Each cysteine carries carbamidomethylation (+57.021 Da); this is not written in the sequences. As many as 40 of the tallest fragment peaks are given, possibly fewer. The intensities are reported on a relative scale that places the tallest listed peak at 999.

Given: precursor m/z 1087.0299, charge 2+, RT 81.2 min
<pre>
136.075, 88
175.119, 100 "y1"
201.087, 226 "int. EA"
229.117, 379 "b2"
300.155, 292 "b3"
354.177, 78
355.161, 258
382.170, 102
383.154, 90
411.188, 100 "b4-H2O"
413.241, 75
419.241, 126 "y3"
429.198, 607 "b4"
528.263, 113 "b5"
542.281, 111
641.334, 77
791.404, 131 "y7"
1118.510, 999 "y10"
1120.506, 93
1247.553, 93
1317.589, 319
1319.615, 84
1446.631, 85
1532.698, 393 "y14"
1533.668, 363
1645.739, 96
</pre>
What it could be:
  VEAEVLSQAQPDDVSADMLR (prob. 0.99)
Elemental formula: C90H149N25O35S; Mass error: +3.9 ppm; Share of listed intensity explained: 63%; Precursor neutral mass: 2172.045 Da

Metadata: FLAG immunoprecipitation from cell lysates; reduction with TCEP, alkylation with iodoacetamide, trypsin digestion 16 h at 37 °C, C18 cleanup; LC-MS/MS on Orbitrap, Proteome Discoverer results. Sample conditions: organism: Mycobacterium smegmatis; material: cell lysate immunoprecipitate; treatment: anti-FLAG pull-down; time: 12 h growth. The peptides come from proteins digested with trypsin. Acquisition: HCD on orbitrap.